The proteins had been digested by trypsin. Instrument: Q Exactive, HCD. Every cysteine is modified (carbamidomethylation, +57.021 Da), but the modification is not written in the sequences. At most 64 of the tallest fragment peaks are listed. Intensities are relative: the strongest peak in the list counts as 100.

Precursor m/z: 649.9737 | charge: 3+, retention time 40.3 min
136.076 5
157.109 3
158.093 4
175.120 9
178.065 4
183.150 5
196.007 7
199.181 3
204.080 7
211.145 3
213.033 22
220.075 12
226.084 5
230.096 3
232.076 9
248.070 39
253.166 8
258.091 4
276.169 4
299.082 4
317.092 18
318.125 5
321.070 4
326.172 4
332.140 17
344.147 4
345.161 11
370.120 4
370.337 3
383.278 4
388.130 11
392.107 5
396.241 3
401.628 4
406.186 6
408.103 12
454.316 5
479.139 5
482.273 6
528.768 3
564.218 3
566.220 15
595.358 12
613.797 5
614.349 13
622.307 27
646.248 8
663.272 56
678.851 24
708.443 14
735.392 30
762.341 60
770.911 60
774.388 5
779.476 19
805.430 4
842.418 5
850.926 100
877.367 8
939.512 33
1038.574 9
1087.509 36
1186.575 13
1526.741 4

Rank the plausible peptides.
1. SCCALIRPIDVPCACR | secure, 99%

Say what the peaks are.
y_1-H2O 157.109, y_1-NH3 158.093, y_1 175.120, int PI-CO 183.150, int CA-CO 204.080, int PI 211.145, a_2 220.075, int PC-CO 230.096, int CA 232.076, b_2 248.070, int PC 258.091, y_2-NH3 318.125, int CC 321.070, int PID 326.172, y_5++ 332.140, int CAL 345.161, int LIR 383.278, int CCA 392.107, y_3 406.186, b_3 408.103, int ALIR 454.316, b_4 479.139, int RPID 482.273, y_4 566.220, y_10-NH3++ 613.797, y_10++ 622.307, y_5-NH3 646.248, y_5 663.272, y_11++ 678.851, y_12++ 735.392, y_6 762.341, y_13++ 770.911, y_14-NH3++ 842.418, y_14++ 850.926, y_7 877.367, y_9 1087.509, b_10 1186.575

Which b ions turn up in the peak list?
b2, b3, b4 and b10.